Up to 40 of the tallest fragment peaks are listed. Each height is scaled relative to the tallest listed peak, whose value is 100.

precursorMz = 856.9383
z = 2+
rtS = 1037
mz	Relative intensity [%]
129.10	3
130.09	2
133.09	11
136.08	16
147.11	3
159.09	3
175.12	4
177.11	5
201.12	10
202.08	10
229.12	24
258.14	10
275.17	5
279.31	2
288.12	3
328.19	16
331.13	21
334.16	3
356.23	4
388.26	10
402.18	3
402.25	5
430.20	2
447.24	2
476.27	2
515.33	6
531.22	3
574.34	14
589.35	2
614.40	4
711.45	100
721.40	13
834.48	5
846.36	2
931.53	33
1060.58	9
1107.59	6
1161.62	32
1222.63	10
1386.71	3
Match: IDVYDSWLFWIQK [0.99]
Modified residues: none
Calculated monoisotopic mass: 1711.8610 Da
Bond coverage: 10 of 12
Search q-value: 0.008
Neutral mass: 1711.862 Da
Residues whose order the peaks leave open: I1-D2, S6-W7
Matched peaks:
  129.10 y1-H2O
  130.09 y1-NH3
  136.08 imm(Y)
  147.11 y1
  159.09 imm(W)
  201.12 a2
  229.12 b2
  258.14 y2-NH3
  275.17 y2
  328.19 b3
  388.26 y3
  447.24 internal-WLF
  574.34 y4
  721.40 y5
  834.48 y6
  1107.59 y8
  1222.63 y9

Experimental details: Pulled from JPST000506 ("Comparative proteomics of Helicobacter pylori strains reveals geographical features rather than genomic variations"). The sample: organism: Helicobacter pylori. Peptides were produced with trypsin as the protease.